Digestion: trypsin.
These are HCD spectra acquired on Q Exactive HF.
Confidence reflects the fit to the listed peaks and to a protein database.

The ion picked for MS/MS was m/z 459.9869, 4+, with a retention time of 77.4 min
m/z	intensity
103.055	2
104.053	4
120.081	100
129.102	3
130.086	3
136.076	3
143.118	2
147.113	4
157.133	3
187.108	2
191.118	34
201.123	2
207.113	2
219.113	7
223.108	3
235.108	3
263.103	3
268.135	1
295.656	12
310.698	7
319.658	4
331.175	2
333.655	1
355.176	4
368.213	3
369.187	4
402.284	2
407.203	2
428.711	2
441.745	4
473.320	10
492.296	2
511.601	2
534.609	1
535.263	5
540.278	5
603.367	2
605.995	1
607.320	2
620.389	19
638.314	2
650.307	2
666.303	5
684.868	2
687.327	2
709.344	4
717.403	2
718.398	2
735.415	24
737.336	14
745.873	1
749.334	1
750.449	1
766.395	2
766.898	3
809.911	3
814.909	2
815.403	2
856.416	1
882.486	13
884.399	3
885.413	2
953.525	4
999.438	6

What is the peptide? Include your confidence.
* AFSYRQMAFDFARVK 0.99

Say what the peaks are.
120.08 imm(F)
191.12 a2
735.42 y6
620.39 y5
882.49 y7
473.32 y4
310.70 y5(2+)
219.11 b2
540.28 y13(3+)
535.26 int. SYRQ
104.05 imm(M)
953.53 y8
147.11 y1
441.75 y7(2+)
368.21 y6(2+)
263.10 int. FD
136.08 imm(Y)
129.10 y1-18
130.09 y1-17
235.11 int. FS
809.91 y13(2+)
766.90 y12(2+) 13C
766.40 y12(2+)
407.20 int. SYR
684.87 y11(2+)
207.11 int. FS-28
402.28 y3
717.40 y6-18
603.37 y5-17

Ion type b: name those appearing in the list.
b2.

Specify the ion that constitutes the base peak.
The ion at m/z 120.081 is imm(F), corresponding to the immonium ion of phenylalanine.

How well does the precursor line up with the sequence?
With a calculated m/z of 459.9858, the error comes to +2.4 ppm.

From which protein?
Clathrin coat assembly protein AP180 (Snap91, Q61548), residues 135 to 149.